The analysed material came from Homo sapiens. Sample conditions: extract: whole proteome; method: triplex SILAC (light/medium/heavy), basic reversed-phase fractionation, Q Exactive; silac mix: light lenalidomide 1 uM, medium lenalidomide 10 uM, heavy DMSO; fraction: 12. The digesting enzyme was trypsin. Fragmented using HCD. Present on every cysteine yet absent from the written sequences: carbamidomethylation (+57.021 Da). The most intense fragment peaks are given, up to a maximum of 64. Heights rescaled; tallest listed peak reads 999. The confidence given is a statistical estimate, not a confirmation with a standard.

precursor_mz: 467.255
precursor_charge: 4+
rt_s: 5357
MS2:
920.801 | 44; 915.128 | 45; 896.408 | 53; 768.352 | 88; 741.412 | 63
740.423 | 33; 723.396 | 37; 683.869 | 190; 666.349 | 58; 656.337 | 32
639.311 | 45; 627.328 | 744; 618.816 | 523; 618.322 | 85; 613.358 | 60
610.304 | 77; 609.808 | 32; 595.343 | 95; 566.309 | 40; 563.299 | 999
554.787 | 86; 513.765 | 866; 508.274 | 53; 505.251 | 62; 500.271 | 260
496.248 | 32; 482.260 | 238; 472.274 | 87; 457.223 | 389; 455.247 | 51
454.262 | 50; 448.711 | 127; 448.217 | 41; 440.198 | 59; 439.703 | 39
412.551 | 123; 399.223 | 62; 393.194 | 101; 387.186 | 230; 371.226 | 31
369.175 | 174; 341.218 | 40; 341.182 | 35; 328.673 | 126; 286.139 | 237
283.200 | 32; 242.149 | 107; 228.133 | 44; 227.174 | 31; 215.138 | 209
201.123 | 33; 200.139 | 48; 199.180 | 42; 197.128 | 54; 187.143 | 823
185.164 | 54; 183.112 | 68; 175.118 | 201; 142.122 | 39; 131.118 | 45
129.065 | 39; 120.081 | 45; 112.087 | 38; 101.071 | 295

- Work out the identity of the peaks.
  * 175.12 = y1 +R
* 656.34 = y5
* 328.67 = y5 2+
* 393.19 = y6 2+ +E
* 457.22 = y7 2+ +Q
* 513.77 = y8 2+ +L
* 563.30 = y9 2+ +V
* 627.33 = y10 2+ +Q
* 683.87 = y11 2+ +L
* 215.14 = b2 +TI
* 387.19 = b4 +GD
* 500.27 = b5 +L
* 613.36 = b6 +L
* 741.41 = b7 +Q
* 508.27 = y4-NH3
* 639.31 = y5-NH3
* 768.35 = y6-NH3
* 896.41 = y7-NH3
* 448.22 = y7-H2O 2+
* 448.71 = y7-NH3 2+
* 505.25 = y8-NH3 2+
* 554.79 = y9-NH3 2+
* 618.32 = y10-H2O 2+
* 618.82 = y10-NH3 2+
* 197.13 = b2-H2O
* 369.18 = b4-H2O
* 482.26 = b5-H2O
* 595.34 = b6-H2O
* 723.40 = b7-H2O
* 187.14 = a2
* 472.27 = a5
* 199.18 = internal LL-CO
* 200.14 = internal QV-CO
* 227.17 = internal LL
* 228.13 = internal QV
* 242.15 = internal LQ
* 286.14 = internal IGD
* 341.22 = internal LQV
* 399.22 = internal IGDL
* 101.07 = imm Q
* 112.09 = imm R-NH3

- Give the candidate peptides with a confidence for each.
  TIGDLLQVLQEMGHRR
How sure: 99%